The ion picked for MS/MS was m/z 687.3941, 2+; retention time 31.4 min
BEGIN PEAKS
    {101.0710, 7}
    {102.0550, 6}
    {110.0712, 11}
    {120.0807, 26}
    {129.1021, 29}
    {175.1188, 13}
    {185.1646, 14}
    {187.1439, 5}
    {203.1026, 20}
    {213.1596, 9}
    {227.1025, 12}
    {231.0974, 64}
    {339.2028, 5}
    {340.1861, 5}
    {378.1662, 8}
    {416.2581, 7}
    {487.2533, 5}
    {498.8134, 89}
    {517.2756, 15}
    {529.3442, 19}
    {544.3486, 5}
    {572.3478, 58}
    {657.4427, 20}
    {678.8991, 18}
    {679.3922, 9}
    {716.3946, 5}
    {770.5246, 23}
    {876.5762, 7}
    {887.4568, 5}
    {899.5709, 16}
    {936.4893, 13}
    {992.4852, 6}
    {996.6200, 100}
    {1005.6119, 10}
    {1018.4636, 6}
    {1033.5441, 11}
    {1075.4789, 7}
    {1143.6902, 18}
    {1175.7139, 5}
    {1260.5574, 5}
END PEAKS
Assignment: TEFPELKIQLR - 99%
PTMs: none; Formula: C63H104N16O18; Theoretical neutral mass: 1372.7715 Da; Precursor error: +1.6 ppm; Matched intensity: 72%; Backbone bonds with an ion: 8 of 10; Protein match: ROK family protein (Amuc_0590, B2UPF0); Position in protein: 428-438
Assignments: 175.1188 -> y1, 416.2581 -> y3, 529.3442 -> y4, 657.4427 -> y5, 770.5246 -> y6, 899.5709 -> y7, 996.6200 -> y8, 498.8134 -> y8++, 1143.6902 -> y9, 572.3478 -> y9++, 231.0974 -> b2, 378.1662 -> b3, 203.1026 -> a2, 227.1025 -> internal-PE, 340.1861 -> internal-PEL, 487.2533 -> internal-FPEL, 101.0710 -> immonium Q, 102.0550 -> immonium E, 120.0807 -> immonium F

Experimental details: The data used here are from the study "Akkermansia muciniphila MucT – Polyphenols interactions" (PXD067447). Origin (species): Akkermansia muciniphila ATCC BAA-835. Sample details: strain: MucT (ATCC BAA-835); material: cells; medium: basal medium; treatment: vehicle control; time: 21 h. Digestion protease: trypsin. Tandem mass spectra were obtained on Orbitrap Exploris 480 by means of HCD fragmentation.